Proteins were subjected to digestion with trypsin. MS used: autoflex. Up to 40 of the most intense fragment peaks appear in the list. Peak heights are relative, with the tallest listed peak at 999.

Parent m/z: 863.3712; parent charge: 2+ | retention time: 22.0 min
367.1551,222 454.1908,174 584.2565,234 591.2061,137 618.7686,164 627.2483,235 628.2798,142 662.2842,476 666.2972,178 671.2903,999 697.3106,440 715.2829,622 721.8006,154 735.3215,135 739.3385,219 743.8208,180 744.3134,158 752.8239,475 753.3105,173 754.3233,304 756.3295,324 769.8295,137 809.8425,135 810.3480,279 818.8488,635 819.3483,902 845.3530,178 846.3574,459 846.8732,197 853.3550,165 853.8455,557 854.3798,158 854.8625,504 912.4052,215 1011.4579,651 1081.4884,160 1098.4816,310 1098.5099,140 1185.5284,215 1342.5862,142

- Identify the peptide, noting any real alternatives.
  TNWTGHGGTVSSSSYNA - 99%

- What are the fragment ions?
  y3 = 367.16, y4 = 454.19, y7 = 715.28, b6 = 697.31, b7 = 754.32, b9 = 912.41, b10 = 1011.46, b11 = 1098.51, b12 = 1185.53, b16++ = 818.85, b11-NH3 = 1081.49, b12-H2O++ = 584.26, b13-NH3++ = 628.28, b14-NH3 = 1342.59, b14-H2O++ = 671.29, b15-H2O++ = 752.82, b15-NH3++ = 753.31, b16-H2O++ = 809.84, b16-NH3++ = 810.35, prec-H2O++ = 854.38, prec-NH3++ = 854.86, b16++ isotope = 819.35

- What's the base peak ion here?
  At m/z 671.2903 the ion is b14-H2O++, which denotes the first 14 residues (TNWTGHGGTVSSSS), charge 2+ after loss of water.

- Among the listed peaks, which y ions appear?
  y3, y4 and y7.

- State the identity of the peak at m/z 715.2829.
  Assignment for m/z 715.2829: y7, i.e. the last 7 residues (SSSSYNA), charge 1+.